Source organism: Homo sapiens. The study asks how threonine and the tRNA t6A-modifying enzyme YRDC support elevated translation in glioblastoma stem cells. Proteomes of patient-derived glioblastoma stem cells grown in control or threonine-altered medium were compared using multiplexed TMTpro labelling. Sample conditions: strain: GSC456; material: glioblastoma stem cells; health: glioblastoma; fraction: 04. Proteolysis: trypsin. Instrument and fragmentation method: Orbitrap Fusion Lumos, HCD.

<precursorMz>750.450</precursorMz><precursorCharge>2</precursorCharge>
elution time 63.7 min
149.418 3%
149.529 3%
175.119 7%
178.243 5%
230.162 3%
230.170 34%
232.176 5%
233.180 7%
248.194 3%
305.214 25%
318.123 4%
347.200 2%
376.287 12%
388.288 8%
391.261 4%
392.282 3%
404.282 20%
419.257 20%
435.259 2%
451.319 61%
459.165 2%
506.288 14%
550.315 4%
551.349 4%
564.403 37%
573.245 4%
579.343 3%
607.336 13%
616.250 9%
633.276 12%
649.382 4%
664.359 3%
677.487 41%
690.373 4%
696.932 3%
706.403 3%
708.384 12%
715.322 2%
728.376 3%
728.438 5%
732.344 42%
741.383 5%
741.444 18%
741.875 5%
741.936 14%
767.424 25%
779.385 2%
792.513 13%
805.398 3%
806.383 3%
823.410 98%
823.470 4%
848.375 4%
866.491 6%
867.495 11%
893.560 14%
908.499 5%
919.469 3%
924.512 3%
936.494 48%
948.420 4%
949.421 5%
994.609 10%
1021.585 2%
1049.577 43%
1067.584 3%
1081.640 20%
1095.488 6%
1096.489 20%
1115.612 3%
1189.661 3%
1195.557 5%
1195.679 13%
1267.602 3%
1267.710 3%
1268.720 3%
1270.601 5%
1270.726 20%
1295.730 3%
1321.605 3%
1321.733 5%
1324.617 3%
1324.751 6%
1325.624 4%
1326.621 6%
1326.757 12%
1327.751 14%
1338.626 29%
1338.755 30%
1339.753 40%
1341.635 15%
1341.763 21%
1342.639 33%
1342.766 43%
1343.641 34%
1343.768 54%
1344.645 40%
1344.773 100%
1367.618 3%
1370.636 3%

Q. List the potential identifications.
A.
#1 (tmtpro)-NSTTDILK(tmtpro) [0.99]

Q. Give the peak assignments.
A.
305.214 → whole tag
391.261 → a1
419.257 → b1
451.319 → y1
506.288 → b2
564.403 → y2
579.343 → a3
607.336 → b3
677.487 → y3
690.373 → b4-H2O
708.384 → b4
741.444 → parent-H2O(2+)
741.936 → parent-NH3(2+)
792.513 → y4
805.398 → b5-H2O
806.383 → b5-NH3
823.410 → b5
893.560 → y5
908.499 → a6
919.469 → b6-NH3
936.494 → b6
994.609 → y6
1021.585 → a7
1049.577 → b7
1081.640 → y7
Likely co-fragmented peptide: (tmtpro)-VFTDVPSNC(cam)R [z=2] - y1 175.119, b2 551.349, y5 633.276, y6 732.344, b4 767.424, b5 866.491, y8 948.420, y9 1095.488